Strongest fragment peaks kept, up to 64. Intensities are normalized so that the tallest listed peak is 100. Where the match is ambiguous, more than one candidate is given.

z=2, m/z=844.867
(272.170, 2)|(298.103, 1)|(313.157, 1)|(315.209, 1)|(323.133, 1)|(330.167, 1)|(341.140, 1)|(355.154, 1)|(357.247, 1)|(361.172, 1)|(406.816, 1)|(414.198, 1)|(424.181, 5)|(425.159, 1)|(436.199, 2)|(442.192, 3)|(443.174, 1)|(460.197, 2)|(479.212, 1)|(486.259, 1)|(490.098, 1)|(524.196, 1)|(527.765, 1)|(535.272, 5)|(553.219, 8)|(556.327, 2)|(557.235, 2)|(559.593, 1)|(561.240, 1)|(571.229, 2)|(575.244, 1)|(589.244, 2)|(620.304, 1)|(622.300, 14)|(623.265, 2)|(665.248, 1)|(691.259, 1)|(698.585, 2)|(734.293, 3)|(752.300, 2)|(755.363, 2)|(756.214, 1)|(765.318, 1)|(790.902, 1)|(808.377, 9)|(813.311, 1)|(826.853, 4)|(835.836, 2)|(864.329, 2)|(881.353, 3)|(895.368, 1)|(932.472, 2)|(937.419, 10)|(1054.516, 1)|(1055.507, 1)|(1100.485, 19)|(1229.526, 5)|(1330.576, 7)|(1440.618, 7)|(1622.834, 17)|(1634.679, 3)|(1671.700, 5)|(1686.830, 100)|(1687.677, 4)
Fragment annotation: 436.199 = y4, 535.272 = y5 +V, 622.300 = y6 +S, 808.377 = y7 +W, 937.419 = y8 +E, 1100.485 = y9 +Y, 1229.526 = y10 +E, 1330.576 = y11 +T, 460.197 = b4, 589.244 = b5 +E, 752.300 = b6 +Y, 881.353 = b7 +E, 1440.618 = y12-H2O, 341.140 = b3-H2O, 442.192 = b4-H2O, 443.174 = b4-NH3, 571.229 = b5-H2O, 734.293 = b6-H2O, 864.329 = b7-NH3
Peptide call: ETQTEYEWSVDSSK
Confidence: 99%
Modified residues: none
Elemental formula: C72H105N17O30
Explained intensity: 33%
Cleavages seen: 8 of 13
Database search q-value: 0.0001
Taxon: Bos taurus
Observed mass: 1687.719 Da
Residues the ladder does not order: E1-Q3, D11-K14

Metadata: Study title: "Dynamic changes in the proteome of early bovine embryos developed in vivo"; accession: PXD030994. organism=Bos taurus. Sample details: strain: Holstein (donor dams); material: pooled embryos; setting: developed in vivo; time: blastocyst. The proteins were cleaved with trypsin. Note that the instrument was timsTOF Pro.